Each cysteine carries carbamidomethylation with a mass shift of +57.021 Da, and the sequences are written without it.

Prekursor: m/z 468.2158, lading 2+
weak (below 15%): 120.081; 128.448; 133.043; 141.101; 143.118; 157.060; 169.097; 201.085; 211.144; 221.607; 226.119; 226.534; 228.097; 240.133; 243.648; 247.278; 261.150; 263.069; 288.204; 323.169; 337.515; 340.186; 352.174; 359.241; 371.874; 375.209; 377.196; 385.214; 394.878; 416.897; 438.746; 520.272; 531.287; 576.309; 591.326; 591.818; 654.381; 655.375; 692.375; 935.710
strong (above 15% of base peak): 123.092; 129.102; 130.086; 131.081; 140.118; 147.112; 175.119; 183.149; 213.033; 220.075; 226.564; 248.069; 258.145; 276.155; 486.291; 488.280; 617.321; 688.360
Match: SCAEEALR, probability 99%
Modified residues: only the fixed ones; Calculated monoisotopic mass: 934.4178 Da; Precursor error: -0.8 ppm; Backbone bonds with an ion: 6 of 7; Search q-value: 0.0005; Order taken from the database: S1-C2
Matched peaks: {"175.119": "y1", "288.204": "y2", "359.241": "y3", "488.280": "y4", "617.321": "y5", "688.360": "y6", "248.069": "b2", "220.075": "a2", "133.043": "immonium C(cam)"}

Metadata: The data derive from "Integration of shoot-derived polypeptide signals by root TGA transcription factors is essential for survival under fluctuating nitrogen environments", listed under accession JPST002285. The biological material was derived from Arabidopsis thaliana. The protease used was trypsin. The fragmentation method was HCD, and the measurements were made on Orbitrap Exploris 480.